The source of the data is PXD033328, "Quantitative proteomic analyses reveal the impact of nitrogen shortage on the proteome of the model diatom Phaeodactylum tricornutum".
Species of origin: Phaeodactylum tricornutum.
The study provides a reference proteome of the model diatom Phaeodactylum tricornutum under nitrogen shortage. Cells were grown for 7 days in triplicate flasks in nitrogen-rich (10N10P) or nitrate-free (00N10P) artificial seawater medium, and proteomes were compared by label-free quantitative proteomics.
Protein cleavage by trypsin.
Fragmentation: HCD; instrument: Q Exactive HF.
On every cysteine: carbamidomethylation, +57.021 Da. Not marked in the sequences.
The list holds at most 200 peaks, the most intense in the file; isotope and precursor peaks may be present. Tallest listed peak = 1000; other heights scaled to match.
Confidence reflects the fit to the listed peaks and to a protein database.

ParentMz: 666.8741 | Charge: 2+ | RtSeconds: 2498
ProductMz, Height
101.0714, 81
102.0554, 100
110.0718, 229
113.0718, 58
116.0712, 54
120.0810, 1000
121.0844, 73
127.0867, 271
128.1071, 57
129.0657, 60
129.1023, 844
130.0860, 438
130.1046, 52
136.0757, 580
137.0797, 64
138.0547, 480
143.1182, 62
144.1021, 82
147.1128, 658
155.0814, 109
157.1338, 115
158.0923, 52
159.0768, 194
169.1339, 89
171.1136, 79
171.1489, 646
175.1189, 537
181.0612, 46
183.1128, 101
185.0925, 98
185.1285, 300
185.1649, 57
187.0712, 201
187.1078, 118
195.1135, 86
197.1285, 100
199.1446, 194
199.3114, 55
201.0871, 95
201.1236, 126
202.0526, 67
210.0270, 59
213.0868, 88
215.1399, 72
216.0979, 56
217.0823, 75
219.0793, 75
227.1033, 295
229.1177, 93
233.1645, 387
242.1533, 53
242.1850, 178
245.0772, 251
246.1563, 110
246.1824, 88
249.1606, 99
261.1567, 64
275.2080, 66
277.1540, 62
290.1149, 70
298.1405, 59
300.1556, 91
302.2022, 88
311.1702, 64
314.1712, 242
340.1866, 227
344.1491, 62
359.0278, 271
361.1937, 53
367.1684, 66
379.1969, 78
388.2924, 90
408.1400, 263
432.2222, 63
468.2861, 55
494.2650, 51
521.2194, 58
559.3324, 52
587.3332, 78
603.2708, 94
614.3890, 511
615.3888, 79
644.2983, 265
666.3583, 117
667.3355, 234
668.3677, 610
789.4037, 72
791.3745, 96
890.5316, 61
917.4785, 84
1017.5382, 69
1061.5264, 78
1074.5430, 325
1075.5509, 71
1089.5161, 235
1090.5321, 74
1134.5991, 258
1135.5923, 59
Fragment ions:
- y1 +K, 147.11
- y2 +K, 275.21
- y3 +I, 388.29
- y5 +PE, 614.39
- y7 +YL, 890.53
- y9 +DE, 1134.60
- b2 +VV, 199.14
- b3 +D, 314.17
- y1-H2O, 129.10
- y1-NH3, 130.09
- a2, 171.15
- LPE internal, 340.19
- DEY internal, 408.14
- E immonium, 102.06
- Y immonium, 136.08
- y1-H2O 13C, 130.10
- Y immonium 13C, 137.08
- y5 13C, 615.39
Best match: VVDEYLPEIKK
P(correct): 0.99
Backbone bonds with an ion: 7 of 10; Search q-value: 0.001